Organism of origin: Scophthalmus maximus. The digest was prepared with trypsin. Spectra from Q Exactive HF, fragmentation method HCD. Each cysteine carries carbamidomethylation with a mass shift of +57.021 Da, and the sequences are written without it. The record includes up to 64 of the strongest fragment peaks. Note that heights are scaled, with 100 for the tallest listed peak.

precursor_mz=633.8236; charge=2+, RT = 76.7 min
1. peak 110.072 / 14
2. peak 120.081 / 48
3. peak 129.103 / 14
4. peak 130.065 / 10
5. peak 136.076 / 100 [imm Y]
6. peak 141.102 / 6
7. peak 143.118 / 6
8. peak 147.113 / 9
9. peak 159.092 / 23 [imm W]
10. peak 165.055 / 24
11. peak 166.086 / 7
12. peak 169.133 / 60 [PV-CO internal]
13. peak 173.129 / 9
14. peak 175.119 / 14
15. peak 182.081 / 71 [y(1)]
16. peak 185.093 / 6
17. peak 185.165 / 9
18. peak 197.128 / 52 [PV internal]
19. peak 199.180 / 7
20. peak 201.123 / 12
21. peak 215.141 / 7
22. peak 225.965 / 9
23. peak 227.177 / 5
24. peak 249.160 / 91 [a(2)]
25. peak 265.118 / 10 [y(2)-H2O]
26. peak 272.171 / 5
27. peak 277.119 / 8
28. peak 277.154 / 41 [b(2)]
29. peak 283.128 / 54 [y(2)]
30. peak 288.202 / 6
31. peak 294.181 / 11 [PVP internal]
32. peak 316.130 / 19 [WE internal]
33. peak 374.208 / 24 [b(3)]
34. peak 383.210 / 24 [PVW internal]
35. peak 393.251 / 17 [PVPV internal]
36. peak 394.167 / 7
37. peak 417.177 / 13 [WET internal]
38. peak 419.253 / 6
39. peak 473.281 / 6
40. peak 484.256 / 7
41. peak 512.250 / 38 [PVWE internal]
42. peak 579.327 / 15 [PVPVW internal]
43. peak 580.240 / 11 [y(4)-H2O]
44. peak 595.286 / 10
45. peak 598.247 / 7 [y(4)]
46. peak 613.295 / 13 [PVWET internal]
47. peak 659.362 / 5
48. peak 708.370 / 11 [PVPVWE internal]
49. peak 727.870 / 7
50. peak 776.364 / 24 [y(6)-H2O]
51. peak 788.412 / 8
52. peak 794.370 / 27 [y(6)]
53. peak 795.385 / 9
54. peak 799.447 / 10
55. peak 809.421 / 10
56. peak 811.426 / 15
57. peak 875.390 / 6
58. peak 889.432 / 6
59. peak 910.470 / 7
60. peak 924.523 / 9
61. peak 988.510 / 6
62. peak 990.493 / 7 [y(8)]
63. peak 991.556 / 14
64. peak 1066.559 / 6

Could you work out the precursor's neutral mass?
Result 1265.633 Da; calc: (m/z − 1.00728) × 2.

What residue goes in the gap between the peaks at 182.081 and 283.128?
Taking the difference yields 101.047, in agreement with threonine (T), residue mass 101.048.

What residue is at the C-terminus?
That is tyrosine (Y).

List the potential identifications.
1. YLPVPVWETY, confident

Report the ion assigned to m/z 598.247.
The peak at m/z 598.247 is assigned to y(4), which represents the last 4 residues (WETY), charge 1+.

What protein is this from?
Enoyl-CoA hydratase, mitochondrial (F2P81_020174, A0A6A4RZD9), residues 342 to 351; the same sequence is also encoded elsewhere (other genes: 2).

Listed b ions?
b2 and b3.

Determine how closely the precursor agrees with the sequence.
Theoretical m/z 633.8239; mass error -0.5 ppm.